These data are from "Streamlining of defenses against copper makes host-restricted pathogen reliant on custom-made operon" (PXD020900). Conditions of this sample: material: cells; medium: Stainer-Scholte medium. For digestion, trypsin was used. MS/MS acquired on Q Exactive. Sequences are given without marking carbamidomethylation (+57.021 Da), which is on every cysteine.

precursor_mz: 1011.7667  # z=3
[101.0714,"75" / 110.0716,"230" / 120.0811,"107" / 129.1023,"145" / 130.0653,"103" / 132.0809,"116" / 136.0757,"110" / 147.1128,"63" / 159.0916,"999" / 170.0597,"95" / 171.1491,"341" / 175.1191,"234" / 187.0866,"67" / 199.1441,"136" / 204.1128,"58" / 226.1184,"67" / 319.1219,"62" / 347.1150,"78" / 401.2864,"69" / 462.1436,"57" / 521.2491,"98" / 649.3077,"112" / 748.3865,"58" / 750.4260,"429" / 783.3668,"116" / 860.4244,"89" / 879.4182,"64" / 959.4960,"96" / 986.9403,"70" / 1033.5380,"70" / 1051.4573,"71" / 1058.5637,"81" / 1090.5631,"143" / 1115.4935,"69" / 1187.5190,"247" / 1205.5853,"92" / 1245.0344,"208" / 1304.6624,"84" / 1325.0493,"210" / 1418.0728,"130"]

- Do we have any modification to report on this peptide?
  None.

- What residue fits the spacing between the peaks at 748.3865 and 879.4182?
  Peak-to-peak difference 131.0317; matches methionine (M), residue mass 131.0405.

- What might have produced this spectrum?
  VVWCDGSQEEYDRLCEQMVQGGTMR, 0.99

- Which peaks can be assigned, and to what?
  101.0714  imm. Q
136.0757  imm. Y
159.0916  imm. W
171.1491  a2+
175.1191  y1+
199.1441  b2+
319.1219  int. WC-CO
347.1150  int. WC
462.1436  int. WCD
521.2491  y5+
649.3077  y6+
748.3865  y7+
783.3668  y13++
879.4182  y8+
986.9403  y16++
1051.4573  y17++
1115.4935  y18++
1187.5190  y20++
1245.0344  y21++
1325.0493  y22++
1418.0728  y23++